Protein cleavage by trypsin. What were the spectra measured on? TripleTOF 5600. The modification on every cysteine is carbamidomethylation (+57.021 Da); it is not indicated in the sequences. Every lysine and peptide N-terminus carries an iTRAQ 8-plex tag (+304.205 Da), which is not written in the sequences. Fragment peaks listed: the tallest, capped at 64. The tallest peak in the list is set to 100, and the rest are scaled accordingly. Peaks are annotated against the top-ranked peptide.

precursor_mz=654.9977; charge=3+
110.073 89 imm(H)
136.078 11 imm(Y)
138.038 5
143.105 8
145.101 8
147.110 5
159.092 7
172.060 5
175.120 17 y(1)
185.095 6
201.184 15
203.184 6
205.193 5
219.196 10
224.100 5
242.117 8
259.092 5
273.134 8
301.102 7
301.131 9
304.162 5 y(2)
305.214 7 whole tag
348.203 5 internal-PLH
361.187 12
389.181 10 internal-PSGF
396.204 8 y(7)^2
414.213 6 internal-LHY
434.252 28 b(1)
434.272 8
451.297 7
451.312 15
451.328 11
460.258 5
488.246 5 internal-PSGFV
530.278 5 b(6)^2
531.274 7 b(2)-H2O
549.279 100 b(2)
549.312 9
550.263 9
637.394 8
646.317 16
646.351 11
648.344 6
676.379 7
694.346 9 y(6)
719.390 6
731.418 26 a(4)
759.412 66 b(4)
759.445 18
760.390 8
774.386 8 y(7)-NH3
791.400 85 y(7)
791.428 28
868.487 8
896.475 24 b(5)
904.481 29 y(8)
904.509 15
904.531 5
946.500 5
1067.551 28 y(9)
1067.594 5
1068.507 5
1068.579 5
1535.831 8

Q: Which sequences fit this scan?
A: {"EDPLHYLPSGFVER": "99%"}

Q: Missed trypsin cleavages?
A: No missed cleavages.

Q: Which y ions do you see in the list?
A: y1, y2, y6, y7, y8 and y9.

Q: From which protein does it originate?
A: Glycosyltransferase (Ahy_A02g009525, A0A445EHA2), residues 372 to 385; it is shared, with other genes numbering 2.

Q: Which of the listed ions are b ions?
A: b1, b2, b4, b5 and b6.